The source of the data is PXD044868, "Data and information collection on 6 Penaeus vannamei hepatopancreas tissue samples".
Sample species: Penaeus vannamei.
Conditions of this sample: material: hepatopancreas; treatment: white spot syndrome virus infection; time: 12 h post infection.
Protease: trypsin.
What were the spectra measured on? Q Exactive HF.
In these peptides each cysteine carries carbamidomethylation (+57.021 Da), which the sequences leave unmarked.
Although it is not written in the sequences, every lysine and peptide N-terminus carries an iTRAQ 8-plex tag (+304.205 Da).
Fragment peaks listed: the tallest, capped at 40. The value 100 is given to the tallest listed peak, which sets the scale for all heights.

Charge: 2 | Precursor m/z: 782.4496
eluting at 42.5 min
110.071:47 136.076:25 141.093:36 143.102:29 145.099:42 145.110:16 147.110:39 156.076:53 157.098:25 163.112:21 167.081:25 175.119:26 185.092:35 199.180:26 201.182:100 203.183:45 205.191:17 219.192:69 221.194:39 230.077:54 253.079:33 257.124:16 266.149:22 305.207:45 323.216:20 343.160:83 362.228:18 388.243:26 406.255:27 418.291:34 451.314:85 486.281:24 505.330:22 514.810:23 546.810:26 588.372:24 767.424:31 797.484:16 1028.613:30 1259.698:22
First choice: TVFDFAQK (very likely)
PTMs: only the fixed ones | Precursor error: -4.6 ppm | Share of listed intensity explained: 13% | Cleavages seen: 4 of 7 | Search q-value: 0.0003 | Protein: Isovaleryl-CoA dehydrogenase (C7M84_021179, A0A423SA22) | Location: 19-26 | Neutral mass: 1562.885 Da | Order taken from the database: F3-D4, F5-Q7
Peaks accounted for: 406.26 b1, 451.31 y1, 505.33 b2, 767.42 b4, 797.48 y4